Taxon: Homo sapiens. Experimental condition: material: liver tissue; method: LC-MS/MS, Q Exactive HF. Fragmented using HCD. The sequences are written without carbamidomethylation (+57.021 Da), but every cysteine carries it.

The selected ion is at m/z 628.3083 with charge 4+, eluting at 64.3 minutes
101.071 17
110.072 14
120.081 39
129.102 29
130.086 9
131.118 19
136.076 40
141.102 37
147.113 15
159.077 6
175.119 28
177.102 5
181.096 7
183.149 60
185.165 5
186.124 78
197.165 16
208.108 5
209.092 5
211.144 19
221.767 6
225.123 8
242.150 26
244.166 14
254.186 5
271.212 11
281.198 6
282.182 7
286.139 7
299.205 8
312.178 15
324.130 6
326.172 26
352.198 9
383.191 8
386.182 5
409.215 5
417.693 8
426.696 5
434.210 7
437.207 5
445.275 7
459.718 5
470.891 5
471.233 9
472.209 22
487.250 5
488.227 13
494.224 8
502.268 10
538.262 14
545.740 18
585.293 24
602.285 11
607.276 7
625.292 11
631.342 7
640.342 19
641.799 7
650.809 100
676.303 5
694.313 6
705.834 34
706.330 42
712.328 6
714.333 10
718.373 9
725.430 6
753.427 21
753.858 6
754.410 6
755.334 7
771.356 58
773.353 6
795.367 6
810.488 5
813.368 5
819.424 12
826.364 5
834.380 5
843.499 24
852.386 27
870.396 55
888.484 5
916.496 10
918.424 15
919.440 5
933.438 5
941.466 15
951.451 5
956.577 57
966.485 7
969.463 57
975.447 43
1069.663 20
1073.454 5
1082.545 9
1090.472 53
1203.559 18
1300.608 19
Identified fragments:
101.07 → Imm-Q
110.07 → Imm-H
120.08 → Imm-F
159.08 → internal-TG
175.12 → y1
183.15 → internal-PL-CO
211.14 → internal-PL
242.15 → internal-LQ
286.14 → internal-LDG
312.18 → y2
324.13 → internal-HGE
326.17 → internal-PLD
352.20 → b3
383.19 → internal-PLDG
386.18 → y6++
409.22 → b4
426.70 → b9-H2O++
434.21 → y11+++
459.72 → y7++
472.21 → y3
488.23 → y8++
538.26 → b5
545.74 → y9++
585.29 → y4
602.29 → y10++
625.29 → b6
641.80 → y11-H2O++
650.81 → y11++
694.31 → b7-H2O
705.83 → y12-H2O++
706.33 → y12-NH3++
712.33 → b7
714.33 → y5
771.36 → y6
795.37 → b8-H2O
813.37 → b8
852.39 → b9-H2O
870.40 → b9
918.42 → y7
941.47 → a10
951.45 → b10-H2O
969.46 → b10
975.45 → y8
1073.45 → y9-NH3
1082.55 → b11
1090.47 → y9
1203.56 → y10
1300.61 → y11
Candidate peptides:
  LTHGESSTGVLQPLDGFGELCHR (firm)
Chemical formula: C107H168N32O36S | Theoretical neutral mass: 2509.2020 Da | Backbone bonds with an ion: 20 of 22 | From protein: Alanine--glyoxylate aminotransferase (AGXT, P21549) | Organism: Homo sapiens | Observed mass: 2509.204 Da